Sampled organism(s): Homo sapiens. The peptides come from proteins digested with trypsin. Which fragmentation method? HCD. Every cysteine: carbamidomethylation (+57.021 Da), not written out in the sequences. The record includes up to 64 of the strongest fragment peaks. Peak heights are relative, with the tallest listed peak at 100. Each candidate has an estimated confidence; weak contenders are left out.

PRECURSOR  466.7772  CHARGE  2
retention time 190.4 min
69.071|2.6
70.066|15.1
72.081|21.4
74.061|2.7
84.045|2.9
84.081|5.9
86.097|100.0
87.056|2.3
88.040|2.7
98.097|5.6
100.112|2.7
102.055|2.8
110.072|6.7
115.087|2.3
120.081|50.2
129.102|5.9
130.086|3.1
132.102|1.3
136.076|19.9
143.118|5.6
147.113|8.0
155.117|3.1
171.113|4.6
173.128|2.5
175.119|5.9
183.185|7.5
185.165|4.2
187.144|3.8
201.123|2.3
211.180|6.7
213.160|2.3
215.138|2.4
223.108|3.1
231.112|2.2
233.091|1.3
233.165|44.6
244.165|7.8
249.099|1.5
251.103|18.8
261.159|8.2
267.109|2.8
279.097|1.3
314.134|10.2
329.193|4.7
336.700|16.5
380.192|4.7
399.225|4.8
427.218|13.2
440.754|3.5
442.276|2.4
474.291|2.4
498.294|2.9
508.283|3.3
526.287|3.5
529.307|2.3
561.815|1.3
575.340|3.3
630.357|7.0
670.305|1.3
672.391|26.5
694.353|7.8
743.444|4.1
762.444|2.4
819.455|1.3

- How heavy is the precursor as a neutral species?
  931.540 Da, which is the difference m/z − 1.00728 multiplied by 2.

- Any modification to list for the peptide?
  No, none to report.

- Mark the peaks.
  imm. L/I 86.097
imm. F 120.081
a(2) 233.165
y(6) 672.391
imm. V 72.081
y(6)^2 336.700
imm. P 70.066
int(PTDL) 427.218
int(PTD) 314.134
b(2) 261.159
y(1) 147.113
imm. K-NH3 84.081
y(1)-H2O 129.102
int(LV-CO) 185.165
int(PTDLV) 526.287
y(5) 575.340
y(1)-NH3 130.086
imm. D 88.040
imm. T 74.061
y(4) 474.291
int(LV) 213.160
y(7) 819.455

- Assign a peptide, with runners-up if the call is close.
  IFPTDLVK 0.98

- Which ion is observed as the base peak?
  Ion: imm. L/I. m/z: 86.097. Corresponds to the immonium ion of leucine or isoleucine.

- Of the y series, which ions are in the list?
  y1, y4, y5, y6 and y7.

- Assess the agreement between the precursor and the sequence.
  Against the calculated m/z of 466.7762, the error is +2.1 ppm.

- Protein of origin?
  DENN domain-containing protein 3 (DENND3, A2RUS2), residues 590 to 597.